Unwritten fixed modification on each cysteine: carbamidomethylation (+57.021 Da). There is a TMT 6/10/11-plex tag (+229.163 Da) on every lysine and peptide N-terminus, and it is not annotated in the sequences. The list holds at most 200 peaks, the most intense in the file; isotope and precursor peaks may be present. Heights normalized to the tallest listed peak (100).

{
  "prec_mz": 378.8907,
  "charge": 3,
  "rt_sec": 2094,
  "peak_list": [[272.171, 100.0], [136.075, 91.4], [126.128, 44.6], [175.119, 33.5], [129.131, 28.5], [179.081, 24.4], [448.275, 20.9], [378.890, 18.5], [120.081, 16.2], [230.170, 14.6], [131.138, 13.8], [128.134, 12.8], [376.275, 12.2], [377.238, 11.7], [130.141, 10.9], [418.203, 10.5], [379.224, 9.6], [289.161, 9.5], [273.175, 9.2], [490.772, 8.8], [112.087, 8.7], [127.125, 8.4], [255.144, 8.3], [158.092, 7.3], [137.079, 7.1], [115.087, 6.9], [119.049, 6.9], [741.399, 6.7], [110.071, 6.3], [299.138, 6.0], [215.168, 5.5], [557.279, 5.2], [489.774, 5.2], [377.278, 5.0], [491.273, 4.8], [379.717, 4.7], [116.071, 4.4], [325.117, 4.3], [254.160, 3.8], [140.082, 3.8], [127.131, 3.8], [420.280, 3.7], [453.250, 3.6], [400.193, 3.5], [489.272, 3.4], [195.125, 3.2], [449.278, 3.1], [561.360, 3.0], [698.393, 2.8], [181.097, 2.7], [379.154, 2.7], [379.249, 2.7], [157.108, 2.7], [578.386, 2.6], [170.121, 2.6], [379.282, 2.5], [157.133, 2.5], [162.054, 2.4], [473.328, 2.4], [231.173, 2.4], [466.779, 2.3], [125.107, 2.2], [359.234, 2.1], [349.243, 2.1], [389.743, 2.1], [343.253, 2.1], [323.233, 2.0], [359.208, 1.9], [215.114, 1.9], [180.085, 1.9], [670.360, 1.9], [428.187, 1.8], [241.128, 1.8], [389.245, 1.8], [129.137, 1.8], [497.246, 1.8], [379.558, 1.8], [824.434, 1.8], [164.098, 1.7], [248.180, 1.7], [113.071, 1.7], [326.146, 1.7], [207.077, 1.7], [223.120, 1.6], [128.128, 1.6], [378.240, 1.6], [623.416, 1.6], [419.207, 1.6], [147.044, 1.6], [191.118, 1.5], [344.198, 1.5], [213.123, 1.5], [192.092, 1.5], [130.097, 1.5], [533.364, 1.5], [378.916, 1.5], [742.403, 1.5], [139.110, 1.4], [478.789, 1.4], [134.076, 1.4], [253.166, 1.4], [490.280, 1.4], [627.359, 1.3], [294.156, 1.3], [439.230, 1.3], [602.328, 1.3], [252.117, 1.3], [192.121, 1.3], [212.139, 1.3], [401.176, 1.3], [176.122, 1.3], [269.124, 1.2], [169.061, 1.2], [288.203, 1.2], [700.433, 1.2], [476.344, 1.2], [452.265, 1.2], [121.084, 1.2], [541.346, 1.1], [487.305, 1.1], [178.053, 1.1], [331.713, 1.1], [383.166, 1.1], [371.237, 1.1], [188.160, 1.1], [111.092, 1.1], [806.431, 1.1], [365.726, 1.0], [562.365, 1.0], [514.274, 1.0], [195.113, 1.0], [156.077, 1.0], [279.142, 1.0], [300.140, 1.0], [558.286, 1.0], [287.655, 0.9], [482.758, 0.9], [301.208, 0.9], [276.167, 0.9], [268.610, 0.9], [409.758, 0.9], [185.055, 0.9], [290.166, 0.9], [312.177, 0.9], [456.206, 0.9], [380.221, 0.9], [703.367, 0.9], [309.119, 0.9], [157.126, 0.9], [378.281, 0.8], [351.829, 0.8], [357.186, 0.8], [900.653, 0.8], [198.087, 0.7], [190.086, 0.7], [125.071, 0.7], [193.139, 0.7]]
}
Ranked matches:
#1 FAIREGGR [very strong]
Precursor mass error: -0.5 ppm
Bonds covered: 7 of 7
Fragment ions: 175.119 y1, 289.161 y3, 418.203 y4, 287.655 y5++, 344.198 y6++, 377.238 b1, 448.275 b2, 561.360 b3, 359.234 b4++, 452.265 b6++, 157.108 y1-H2O, 158.092 y1-NH3, 215.114 y2-NH3, 400.193 y4-H2O, 401.176 y4-NH3, 557.279 y5-NH3, 279.142 y5-NH3++, 670.360 y6-NH3, 741.399 y7-NH3, 700.433 b4-NH3, 349.243 a1, 420.280 a2, 533.364 a3, 378.890 precursor+++, 112.087 R-NH3 immonium, 120.081 F immonium, 230.170 tag ion, 126.128 reporter, 127.125 reporter, 127.131 reporter, 128.128 reporter, 128.134 reporter, 129.131 reporter, 129.137 reporter, 130.141 reporter, 131.138 reporter, 121.084 F immonium isotope, 176.122 y1 isotope, 231.173 tag ion isotope, 290.166 y3 isotope, 378.240 b1 isotope, 379.224 precursor+++ isotope, 379.558 precursor+++ 2nd isotope, 419.207 y4 isotope, 449.278 b2 isotope, 558.286 y5-NH3 isotope, 562.365 b3 isotope, 742.403 y7-NH3 isotope

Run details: The proteins had been digested by trypsin.